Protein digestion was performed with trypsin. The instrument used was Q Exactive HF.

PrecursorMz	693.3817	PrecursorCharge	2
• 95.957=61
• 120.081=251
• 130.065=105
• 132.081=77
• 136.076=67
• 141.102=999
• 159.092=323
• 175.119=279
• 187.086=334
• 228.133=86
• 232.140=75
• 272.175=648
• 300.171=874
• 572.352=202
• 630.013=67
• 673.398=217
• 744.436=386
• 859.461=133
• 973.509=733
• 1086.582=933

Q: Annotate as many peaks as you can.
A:
ion	m/z
y1 +R	175.119
y5	572.352
y6 +T	673.398
y7 +A	744.436
y8 +D	859.461
y9 +N	973.509
y10 +L	1086.582
b2 +LW	300.171
a2	272.175
int LN	228.133
immonium W	159.092

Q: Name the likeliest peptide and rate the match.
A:
  LWLNDATGQVLR 99%

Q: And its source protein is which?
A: Arginine--tRNA ligase (argS, A0A147F5K0, Microbacterium testaceum), residues 529 to 540; number of other genes with the same peptide: 1.

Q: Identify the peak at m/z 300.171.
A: At m/z 300.171 the ion is b2, which denotes the first 2 residues (LW), charge 1+.

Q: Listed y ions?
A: y1, y5, y6, y7, y8, y9 and y10.

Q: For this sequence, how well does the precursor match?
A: That is an error of +1.8 ppm, since the calculated m/z is 693.3804.